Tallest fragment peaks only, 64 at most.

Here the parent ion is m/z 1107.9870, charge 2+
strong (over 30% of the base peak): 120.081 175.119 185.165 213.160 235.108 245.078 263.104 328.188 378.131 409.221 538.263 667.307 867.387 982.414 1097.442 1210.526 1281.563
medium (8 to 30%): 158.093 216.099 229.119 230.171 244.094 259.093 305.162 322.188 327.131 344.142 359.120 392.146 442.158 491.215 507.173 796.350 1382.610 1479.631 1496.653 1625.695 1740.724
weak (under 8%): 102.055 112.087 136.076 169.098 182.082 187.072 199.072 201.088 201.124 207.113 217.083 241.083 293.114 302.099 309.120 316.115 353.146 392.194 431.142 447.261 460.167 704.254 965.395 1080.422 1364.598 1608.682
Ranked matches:
- VIDFDENTALDDAEEESFR, 99%
Modified residues: none
Chemical formula: C94H139N23O39
Monoisotopic mass: 2213.9601 Da
Precursor error: -0.3 ppm
Intensity explained: 93%
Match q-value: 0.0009
Protein match: Reticulocalbin-2 (RCN2, Q14257)
Order not shown by the fragments: V1-I2
Ion assignments:
185.165 a2
867.387 y7
328.188 b3
982.414 y8
1210.526 y10
1097.442 y9
1281.563 y11
409.221 y3
235.108 int. SF
263.104 int. DF
213.160 b2
175.119 y1
667.307 y5
245.078 int. DE
378.131 int. DFD
538.263 y4
120.081 F immonium
1382.610 y12
1496.653 y13
229.119 int. ID
796.350 y6
322.188 y2
1479.631 y13-NH3
359.120 int. DEN
216.099 int. NT
507.173 int. DFDE
259.093 int. EE
1625.695 y14
392.146 int. FDE
491.215 int. IDFD
158.093 y1-NH3
305.162 y2-NH3
1740.724 y15
244.094 int. EN
187.072 int. DA
302.099 int. DDA
460.167 int. DENT
1608.682 y14-NH3
102.055 E immonium
392.194 y3-NH3
241.083 int. EE-H2O
1080.422 y9-NH3
217.083 int. ES
316.115 int. DAE
207.113 int. SF-CO
431.142 int. DDAE
201.124 int. ID-CO
1364.598 y12-H2O
201.088 int. AE
199.072 int. ES-H2O
112.087 R-NH3 immonium
965.395 y8-NH3

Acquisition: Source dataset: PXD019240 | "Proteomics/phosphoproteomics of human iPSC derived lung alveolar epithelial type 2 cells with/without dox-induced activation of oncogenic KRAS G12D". The sample originates from Homo sapiens. The sample: strain: iPSC line with NKX2-1 GFP and SFTPC tdTomato reporters; material: iPSC-derived alveolar epithelial type 2 cells; genotype: doxycycline-inducible KRAS G12D in AAVS1; extract: whole proteome; tmt mix: doxycycline vs vehicle. Protein cleavage by trypsin. Instrument of acquisition: Q Exactive HF-X. The software merged each recognised isotope cluster into one peak at charge 1.